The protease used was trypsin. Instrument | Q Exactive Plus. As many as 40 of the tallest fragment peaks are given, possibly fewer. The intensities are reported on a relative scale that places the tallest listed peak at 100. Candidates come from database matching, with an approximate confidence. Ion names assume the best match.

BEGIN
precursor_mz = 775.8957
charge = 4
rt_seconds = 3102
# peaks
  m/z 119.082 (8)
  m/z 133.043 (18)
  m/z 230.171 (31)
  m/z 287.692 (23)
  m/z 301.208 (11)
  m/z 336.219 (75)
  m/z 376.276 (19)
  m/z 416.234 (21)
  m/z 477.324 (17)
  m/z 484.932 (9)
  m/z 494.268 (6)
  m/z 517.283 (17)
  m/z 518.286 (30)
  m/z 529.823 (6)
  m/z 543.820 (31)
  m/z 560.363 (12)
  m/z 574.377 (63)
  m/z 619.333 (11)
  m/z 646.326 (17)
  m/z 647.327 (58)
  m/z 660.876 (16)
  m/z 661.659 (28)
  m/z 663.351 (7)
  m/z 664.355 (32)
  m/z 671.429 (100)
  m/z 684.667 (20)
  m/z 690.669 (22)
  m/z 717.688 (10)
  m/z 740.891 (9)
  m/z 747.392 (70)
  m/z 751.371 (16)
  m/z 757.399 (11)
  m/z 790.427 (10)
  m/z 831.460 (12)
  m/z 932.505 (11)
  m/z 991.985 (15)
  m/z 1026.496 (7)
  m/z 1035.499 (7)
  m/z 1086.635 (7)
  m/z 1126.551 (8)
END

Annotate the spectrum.
ion	m/z
y1	376.276
y2	477.324
y3	574.377
y3++	287.692
y4	671.429
y4++	336.219
y5	831.460
y6	932.505
b1	301.208
b2	416.234
b6	1086.635
b6++	543.820
b8++	660.876
b9++	740.891
b9+++	494.268
b10++	790.427
b13++	991.985
b13+++	661.659
b14++	1035.499
b14+++	690.669
b14-H2O++	1026.496
b16-H2O++	1126.551
Imm-C(cam)	133.043
intact tag	230.171

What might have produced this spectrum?
(+229.16)-ADQQGK(+229.16)PHC(+57.02)VC(+57.02)QDSVTC(+57.02)PPTK(+229.16)
Posterior probability: 99%
Close rivals: none found

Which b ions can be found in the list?
b1, b2, b6, b8, b9, b10, b13 and b14.